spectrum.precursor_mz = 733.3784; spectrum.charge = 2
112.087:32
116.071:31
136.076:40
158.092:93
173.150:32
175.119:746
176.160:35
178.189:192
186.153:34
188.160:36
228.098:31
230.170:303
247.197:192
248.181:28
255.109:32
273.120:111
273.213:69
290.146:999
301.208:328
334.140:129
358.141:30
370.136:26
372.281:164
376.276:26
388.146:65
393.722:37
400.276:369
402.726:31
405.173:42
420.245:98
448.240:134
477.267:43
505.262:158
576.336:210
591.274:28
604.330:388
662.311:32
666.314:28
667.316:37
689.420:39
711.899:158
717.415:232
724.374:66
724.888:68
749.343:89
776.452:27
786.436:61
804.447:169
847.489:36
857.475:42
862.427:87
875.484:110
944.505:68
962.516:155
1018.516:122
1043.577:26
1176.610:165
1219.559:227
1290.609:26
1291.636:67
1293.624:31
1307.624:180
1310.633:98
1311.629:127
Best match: (tmt)-W(diox)GVISASVDDR
How sure: good
Molecular formula: C60[13C]4H101N16[15N]O22 | Calculated mass: 1464.7412 Da | Error: +0.7 ppm | Explained intensity: 64% | Cleavages seen: 10 of 10 | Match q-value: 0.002 | Protein: Glutamate--cysteine ligase catalytic subunit (GCLC, P48506) | Location: 297-307 | Organism: Homo sapiens
Fragment assignments: y1 = 175.119, y2 = 290.146, y3 = 405.173, y5 = 591.274, y6 = 662.311, y7 = 749.343, y8 = 862.427, y10 = 1018.516, b1 = 448.240, b2 = 505.262, b3 = 604.330, b4 = 717.415, b5 = 804.447, b6 = 875.484, b7 = 962.516, b9 = 1176.610, b10 = 1291.636, y1-NH3 = 158.092, y2-NH3 = 273.120, y3-NH3 = 388.146, b5-H2O = 786.436, b6-H2O = 857.475, b7-H2O = 944.505, b8-H2O = 1043.577, a1 = 420.245, a2 = 477.267, a3 = 576.336, a4 = 689.420, a5 = 776.452, a6 = 847.489, precursor-H2O 2+ = 724.374, immonium R-NH3 = 112.087, tag ion = 230.170

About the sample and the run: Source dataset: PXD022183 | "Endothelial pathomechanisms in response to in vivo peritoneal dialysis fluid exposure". Material from Homo sapiens was analysed. Proteins were cut into peptides with trypsin. Run on Q Exactive, fragmented with HCD.